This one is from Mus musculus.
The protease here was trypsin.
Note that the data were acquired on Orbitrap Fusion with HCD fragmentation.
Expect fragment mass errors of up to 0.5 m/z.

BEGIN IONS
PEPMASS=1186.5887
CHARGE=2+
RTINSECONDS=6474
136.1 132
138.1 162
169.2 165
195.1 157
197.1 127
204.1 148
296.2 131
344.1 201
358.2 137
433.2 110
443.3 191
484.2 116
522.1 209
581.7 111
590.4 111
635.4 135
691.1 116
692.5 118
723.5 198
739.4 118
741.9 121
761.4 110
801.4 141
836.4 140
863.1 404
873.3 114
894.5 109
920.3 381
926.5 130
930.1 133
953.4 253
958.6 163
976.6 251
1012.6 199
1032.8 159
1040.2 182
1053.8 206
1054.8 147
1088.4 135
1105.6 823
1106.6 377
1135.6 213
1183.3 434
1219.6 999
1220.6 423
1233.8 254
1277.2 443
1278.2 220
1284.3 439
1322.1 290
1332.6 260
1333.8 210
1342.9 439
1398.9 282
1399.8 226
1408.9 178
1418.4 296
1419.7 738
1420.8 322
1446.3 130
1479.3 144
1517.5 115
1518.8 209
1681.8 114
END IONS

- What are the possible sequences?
  DMPVFTYVSINPNSGDIYALR (secure, 99%)

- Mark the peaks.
  635.4 = y5, 894.5 = y8, 1105.6 = y10, 1219.6 = y11, 1332.6 = y12, 1419.7 = y13, 1518.8 = y14, 1681.8 = y15, 344.1 = b3, 443.3 = b4, 953.4 = b8, 836.4 = b7-H2O, 1135.6 = b10-H2O, 136.1 = immonium Y, 1106.6 = y10 iso1, 1220.6 = y11 iso1, 1333.8 = y12 iso1, 1420.8 = y13 iso1

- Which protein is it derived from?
  Protocadherin-19 (Pcdh19, Q80TF3), residues 499 to 519.

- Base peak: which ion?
  Ion: y11. m/z: 1219.6. Corresponds to the last 11 residues (NPNSGDIYALR), charge 1+.

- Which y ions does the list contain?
  y5, y8, y10, y11, y12, y13, y14 and y15.